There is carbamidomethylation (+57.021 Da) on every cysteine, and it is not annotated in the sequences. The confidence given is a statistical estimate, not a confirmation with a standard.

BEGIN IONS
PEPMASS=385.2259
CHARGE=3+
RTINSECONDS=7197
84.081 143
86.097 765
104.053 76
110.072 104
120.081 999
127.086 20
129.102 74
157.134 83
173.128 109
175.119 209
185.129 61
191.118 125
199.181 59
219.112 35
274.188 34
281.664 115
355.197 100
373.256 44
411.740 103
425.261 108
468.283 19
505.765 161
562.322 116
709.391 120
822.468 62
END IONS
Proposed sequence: FAILFHHIR
Probability: 99%
Modified residues: none | Elemental formula: C57H84N16O10 | Theoretical neutral mass: 1152.6556 Da | Error: +0.2 ppm | Protein's organism: Pseudomonas putida | Measured neutral mass: 1152.656 Da | Order not fixed by the main ion series: F1-A2, H7-I8
Ion assignments: 120.081 [F immonium], 86.097 [L/I immonium], 175.119 [y1+], 191.118 [a2+], 709.391 [y5+], 562.322 [y4+], 281.664 [y4++], 425.261 [y3+], 110.072 [H immonium], 411.740 [y6++], 355.197 [y5++], 157.134 [int AI-CO], 822.468 [y6+], 185.129 [int AI], 219.112 [b2+], 468.283 [y7++]

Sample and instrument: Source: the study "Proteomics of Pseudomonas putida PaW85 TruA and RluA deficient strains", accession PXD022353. Organism(s): Pseudomonas putida KT2440. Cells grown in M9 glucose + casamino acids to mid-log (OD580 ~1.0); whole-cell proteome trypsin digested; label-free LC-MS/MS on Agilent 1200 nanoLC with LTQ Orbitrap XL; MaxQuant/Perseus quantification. Protease: trypsin. The mass spectrometer used for acquisition was LTQ Orbitrap XL.